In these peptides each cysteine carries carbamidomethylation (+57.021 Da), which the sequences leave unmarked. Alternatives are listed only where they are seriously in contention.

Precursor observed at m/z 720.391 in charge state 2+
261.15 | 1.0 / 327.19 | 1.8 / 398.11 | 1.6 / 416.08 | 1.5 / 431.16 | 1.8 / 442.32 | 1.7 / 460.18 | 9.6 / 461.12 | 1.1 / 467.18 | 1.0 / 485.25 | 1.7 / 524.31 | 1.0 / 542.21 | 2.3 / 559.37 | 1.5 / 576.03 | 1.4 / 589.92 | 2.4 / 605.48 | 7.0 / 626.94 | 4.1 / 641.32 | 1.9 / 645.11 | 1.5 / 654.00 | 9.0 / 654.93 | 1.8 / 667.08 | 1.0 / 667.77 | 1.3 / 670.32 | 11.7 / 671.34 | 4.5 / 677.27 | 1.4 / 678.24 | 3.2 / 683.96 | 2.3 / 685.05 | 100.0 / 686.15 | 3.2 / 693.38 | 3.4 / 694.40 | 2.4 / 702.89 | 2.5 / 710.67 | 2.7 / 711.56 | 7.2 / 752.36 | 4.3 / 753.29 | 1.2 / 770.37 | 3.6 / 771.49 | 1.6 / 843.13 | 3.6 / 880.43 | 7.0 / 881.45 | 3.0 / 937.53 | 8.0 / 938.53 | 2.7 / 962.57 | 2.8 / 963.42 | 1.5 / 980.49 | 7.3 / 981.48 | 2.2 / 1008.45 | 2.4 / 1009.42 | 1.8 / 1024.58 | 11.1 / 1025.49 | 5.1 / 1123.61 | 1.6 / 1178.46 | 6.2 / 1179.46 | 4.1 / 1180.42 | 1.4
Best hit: TGASVSGPIPLPTDK
Confidence in the match: 0.99
PTMs: none; Explained intensity: 38%; Bond coverage: 6 of 14; Precursor neutral mass: 1438.767 Da; Order not shown by the fragments: T1-V5, P8-I9, P10-L11, P12-T13, D14-K15
Marked peaks:
261.15 | 1.0 [?] / 327.19 | 1.8 [?] / 398.11 | 1.6 [?] / 416.08 | 1.5 [?] / 431.16 | 1.8 [?] / 442.32 | 1.7 [?] / 460.18 | 9.6 [y4] / 461.12 | 1.1 [y4+i] / 467.18 | 1.0 [?] / 485.25 | 1.7 [?] / 524.31 | 1.0 [?] / 542.21 | 2.3 [b7-H2O] / 559.37 | 1.5 [?] / 576.03 | 1.4 [?] / 589.92 | 2.4 [?] / 605.48 | 7.0 [?] / 626.94 | 4.1 [?] / 641.32 | 1.9 [?] / 645.11 | 1.5 [?] / 654.00 | 9.0 [?] / 654.93 | 1.8 [?] / 667.08 | 1.0 [?] / 667.77 | 1.3 [?] / 670.32 | 11.7 [y6] / 671.34 | 4.5 [y6+i] / 677.27 | 1.4 [?] / 678.24 | 3.2 [?] / 683.96 | 2.3 [?] / 685.05 | 100.0 [?] / 686.15 | 3.2 [?] / 693.38 | 3.4 [?] / 694.40 | 2.4 [?] / 702.89 | 2.5 [?] / 710.67 | 2.7 [?] / 711.56 | 7.2 [prec-H2O(2+)] / 752.36 | 4.3 [b9-H2O] / 753.29 | 1.2 [b9-H2O+i] / 770.37 | 3.6 [b9] / 771.49 | 1.6 [b9+i] / 843.13 | 3.6 [?] / 880.43 | 7.0 [y8] / 881.45 | 3.0 [y8+i] / 937.53 | 8.0 [y9] / 938.53 | 2.7 [y9+i] / 962.57 | 2.8 [b11-H2O] / 963.42 | 1.5 [b11-H2O+i] / 980.49 | 7.3 [b11] / 981.48 | 2.2 [b11+i] / 1008.45 | 2.4 [?] / 1009.42 | 1.8 [?] / 1024.58 | 11.1 [y10] / 1025.49 | 5.1 [y10+i] / 1123.61 | 1.6 [?] / 1178.46 | 6.2 [b13] / 1179.46 | 4.1 [b13+i] / 1180.42 | 1.4 [?]

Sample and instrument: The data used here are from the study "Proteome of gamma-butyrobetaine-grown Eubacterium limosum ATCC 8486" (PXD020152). Sample: Eubacterium limosum. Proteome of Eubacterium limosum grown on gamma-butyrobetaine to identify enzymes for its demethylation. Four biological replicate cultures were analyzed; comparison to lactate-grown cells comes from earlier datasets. The sample: strain: ATCC 8486; genome: CP019962.1; material: cells; treatment: gamma-butyrobetaine as growth substrate; dose: 50 mM; medium: defined anaerobic low salt medium. Digest: trypsin. Instrument used: Orbitrap Fusion. Fragment tolerance: 0.5 m/z.